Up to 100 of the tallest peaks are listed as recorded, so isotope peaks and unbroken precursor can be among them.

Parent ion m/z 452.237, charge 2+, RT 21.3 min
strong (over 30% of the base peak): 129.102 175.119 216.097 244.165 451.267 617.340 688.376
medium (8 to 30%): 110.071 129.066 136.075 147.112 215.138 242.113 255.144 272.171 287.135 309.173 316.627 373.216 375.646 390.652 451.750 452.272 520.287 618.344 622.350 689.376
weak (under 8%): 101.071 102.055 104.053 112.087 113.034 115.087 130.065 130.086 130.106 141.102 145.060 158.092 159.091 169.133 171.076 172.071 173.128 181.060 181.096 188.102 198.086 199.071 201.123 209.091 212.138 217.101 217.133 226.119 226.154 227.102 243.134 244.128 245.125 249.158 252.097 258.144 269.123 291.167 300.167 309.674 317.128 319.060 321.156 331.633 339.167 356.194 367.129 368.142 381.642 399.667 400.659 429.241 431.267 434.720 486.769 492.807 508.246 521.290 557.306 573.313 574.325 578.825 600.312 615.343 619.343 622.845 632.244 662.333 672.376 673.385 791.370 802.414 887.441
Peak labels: y(1) (175.12) | y(2) (272.17) | y(3) (373.22) | y(4) (520.29) | y(5) (617.34) | y(5)^2+ (309.17) | y(6) (688.38) | y(7) (802.41) | b(2) (216.10) | b(3) (287.14) | y(1)-NH3 (158.09) | y(2)-NH3 (255.14) | y(3)-NH3 (356.19) | y(5)-NH3 (600.31) | y(5)-H2O^2+ (300.17) | b(2)-H2O (198.09) | b(2)-NH3 (199.07) | b(3)-H2O (269.12) | a(2) (188.10) | immonium R-NH3 (112.09) | b(2) isotope (217.10) | y(5)^2+ isotope (309.67) | y(4) isotope (521.29) | y(5) isotope (618.34) | y(5) 2nd isotope (619.34) | y(6) isotope (689.38)
Sequences that fit: {"TNAPFTPR": "99%"}
Calculated mass: 902.4610 Da; Bond coverage: 7 of 7; Protein: Adenylate kinase 8 (AK8, Q96MA6); Location: 263-270

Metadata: This sample is of Homo sapiens origin. The sample: material: ejaculated spermatozoa. Enzyme: trypsin. Tandem mass spectra were obtained by HCD.